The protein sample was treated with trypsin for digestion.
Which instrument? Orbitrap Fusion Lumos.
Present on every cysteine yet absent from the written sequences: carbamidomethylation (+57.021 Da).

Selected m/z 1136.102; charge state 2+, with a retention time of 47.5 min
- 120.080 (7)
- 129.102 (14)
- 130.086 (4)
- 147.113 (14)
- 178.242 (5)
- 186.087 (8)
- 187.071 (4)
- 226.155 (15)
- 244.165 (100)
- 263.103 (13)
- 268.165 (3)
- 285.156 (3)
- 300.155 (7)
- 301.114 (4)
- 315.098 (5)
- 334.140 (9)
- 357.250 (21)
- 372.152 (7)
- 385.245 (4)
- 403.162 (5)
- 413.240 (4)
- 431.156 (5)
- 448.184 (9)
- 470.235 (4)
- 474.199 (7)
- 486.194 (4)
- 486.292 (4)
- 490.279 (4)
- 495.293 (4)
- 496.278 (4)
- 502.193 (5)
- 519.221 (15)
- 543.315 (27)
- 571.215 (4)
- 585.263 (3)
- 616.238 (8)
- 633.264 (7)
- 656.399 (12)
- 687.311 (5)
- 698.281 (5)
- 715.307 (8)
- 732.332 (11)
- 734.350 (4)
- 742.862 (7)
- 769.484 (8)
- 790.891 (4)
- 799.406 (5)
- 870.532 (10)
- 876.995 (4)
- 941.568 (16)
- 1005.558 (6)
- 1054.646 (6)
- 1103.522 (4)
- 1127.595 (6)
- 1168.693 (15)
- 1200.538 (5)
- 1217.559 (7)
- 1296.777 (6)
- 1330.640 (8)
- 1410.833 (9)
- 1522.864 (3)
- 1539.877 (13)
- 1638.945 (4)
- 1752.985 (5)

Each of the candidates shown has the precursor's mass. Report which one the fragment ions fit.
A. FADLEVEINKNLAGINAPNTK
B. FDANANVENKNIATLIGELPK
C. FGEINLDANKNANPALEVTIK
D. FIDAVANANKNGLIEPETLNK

Option: B; peptide: FDANANVENKNIATLIGELPK.

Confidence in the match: 0.99
Ions assigned:
147.113: y1
244.165: y2
357.250: y3
486.292: y4
543.315: y5
656.399: y6
769.484: y7
870.532: y8
941.568: y9
1054.646: y10
1168.693: y11
1410.833: y13
1539.877: y14
1638.945: y15
1752.985: y16
876.995: y16++
263.103: b2
334.140: b3
448.184: b4
519.221: b5
633.264: b6
732.332: b7
1103.522: b10
1217.559: b11
1330.640: b12
129.102: y1-H2O
130.086: y1-NH3
226.155: y2-H2O
431.156: b4-NH3
502.193: b5-NH3
616.238: b6-NH3
715.307: b7-NH3
1200.538: b11-NH3
742.862: b14-H2O++
799.406: b15-H2O++
1127.595: p-NH3++
186.087: internal AN
187.071: internal DA
285.156: internal ANV
300.155: internal IGE
301.114: internal DAN
372.152: internal DANA
385.245: internal TLIG
413.240: internal LIGE
120.080: imm. F